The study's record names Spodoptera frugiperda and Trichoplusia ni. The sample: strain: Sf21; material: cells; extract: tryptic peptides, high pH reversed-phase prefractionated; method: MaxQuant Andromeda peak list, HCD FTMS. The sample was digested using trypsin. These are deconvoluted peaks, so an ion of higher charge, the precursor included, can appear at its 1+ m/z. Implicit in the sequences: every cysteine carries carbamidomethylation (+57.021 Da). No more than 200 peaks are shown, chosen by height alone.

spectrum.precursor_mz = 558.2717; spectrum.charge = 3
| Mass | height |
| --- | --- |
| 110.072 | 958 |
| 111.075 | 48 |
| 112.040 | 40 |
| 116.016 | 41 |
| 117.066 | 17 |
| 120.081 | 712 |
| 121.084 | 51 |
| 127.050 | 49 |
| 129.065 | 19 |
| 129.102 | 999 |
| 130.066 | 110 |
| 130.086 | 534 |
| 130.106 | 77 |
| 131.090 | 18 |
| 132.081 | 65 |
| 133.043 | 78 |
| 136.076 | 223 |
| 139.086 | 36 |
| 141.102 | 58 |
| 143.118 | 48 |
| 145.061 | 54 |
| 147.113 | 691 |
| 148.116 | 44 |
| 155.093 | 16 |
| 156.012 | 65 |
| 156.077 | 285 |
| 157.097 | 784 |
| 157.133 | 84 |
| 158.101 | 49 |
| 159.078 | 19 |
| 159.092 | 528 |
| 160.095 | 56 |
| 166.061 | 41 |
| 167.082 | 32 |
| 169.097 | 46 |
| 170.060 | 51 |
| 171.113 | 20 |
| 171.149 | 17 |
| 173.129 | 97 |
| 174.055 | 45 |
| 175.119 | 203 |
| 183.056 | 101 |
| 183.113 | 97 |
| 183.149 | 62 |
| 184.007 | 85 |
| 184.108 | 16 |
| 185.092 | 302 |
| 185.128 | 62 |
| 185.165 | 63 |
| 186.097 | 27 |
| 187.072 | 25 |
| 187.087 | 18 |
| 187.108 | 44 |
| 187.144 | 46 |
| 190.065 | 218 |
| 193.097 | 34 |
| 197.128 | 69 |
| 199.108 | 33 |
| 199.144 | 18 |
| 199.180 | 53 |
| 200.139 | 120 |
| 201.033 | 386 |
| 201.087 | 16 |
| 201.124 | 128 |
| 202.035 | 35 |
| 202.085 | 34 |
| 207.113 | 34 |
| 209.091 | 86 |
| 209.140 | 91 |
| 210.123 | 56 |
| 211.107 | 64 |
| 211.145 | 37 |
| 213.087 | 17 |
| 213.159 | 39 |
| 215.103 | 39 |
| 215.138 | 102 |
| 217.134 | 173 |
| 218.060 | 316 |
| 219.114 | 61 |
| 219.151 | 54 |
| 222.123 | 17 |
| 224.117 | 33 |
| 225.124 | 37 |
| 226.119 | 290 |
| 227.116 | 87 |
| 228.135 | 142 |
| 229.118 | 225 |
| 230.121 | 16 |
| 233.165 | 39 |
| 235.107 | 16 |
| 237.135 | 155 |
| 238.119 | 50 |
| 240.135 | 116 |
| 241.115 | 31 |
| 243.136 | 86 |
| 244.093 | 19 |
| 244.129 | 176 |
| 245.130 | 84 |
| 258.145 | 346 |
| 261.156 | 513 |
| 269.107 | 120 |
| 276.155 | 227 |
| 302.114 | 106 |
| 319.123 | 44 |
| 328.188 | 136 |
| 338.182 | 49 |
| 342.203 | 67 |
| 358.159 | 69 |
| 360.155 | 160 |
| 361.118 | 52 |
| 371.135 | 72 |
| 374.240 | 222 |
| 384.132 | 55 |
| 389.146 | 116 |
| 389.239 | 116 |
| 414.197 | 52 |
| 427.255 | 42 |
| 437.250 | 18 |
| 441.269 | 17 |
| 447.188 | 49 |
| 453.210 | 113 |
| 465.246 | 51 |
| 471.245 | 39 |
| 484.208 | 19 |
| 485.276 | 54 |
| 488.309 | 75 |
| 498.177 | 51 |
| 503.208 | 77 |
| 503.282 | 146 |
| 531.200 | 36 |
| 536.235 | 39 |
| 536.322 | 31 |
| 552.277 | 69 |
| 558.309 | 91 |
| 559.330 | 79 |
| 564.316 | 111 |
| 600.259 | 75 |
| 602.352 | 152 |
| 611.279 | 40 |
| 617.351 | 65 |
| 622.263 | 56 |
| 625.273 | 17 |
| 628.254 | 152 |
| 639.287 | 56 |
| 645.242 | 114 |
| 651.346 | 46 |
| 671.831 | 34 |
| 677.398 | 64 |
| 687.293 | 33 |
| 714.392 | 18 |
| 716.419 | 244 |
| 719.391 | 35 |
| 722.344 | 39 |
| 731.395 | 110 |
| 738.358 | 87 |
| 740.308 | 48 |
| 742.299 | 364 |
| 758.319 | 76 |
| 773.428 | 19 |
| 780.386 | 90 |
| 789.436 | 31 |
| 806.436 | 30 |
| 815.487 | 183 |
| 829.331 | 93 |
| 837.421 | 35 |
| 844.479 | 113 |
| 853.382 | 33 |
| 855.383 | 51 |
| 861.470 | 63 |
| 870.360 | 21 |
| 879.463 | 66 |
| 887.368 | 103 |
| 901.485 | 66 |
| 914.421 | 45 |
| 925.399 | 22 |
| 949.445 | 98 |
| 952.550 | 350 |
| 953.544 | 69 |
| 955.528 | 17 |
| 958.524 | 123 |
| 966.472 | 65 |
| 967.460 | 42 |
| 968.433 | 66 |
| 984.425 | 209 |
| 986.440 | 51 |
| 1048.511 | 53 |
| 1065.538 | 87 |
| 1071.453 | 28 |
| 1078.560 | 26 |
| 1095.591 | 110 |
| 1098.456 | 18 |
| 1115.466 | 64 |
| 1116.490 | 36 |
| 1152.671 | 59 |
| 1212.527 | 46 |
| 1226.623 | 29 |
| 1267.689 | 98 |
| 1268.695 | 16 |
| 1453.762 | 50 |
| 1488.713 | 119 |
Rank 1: SPFDMHNLEVEINK
Reliability: high, 99%
Mods: none | Monoisotopic mass: 1671.7927 Da | Bond coverage: 10 of 13 | Precursor neutral mass: 1671.793 Da | Residues the ladder does not order: S1-P2, F3-D4, M5-H6
Ion assignments: 147.113 (y1); 261.156 (y2); 374.240 (y3); 503.282 (y4); 602.352 (y5); 731.395 (y6); 844.479 (y7); 958.524 (y8); 1226.623 (y10); 1488.713 (y12); 185.092 (b2); 447.188 (b4); 829.331 (b7); 1071.453 (b9); 536.235 (b9^2+); 129.102 (y1-H2O); 130.086 (y1-NH3); 244.129 (y2-NH3); 485.276 (y4-H2O); 1078.560 (y9-NH3); 167.082 (b2-H2O); 157.097 (a2); 342.203 (LEV internal); 358.159 (EVE internal); 360.155 (PFD internal); 384.132 (DMH internal); 471.245 (LEVE internal); 498.177 (DMHN internal); 531.200 (FDMH internal); 628.254 (PFDMH internal); 742.299 (PFDMHN internal); 110.072 (immonium H); 120.081 (immonium F); 111.075 (immonium H isotope); 121.084 (immonium F isotope); 130.106 (y1-H2O isotope); 131.090 (y1-NH3 isotope); 148.116 (y1 isotope); 158.101 (a2 isotope); 186.097 (b2 isotope)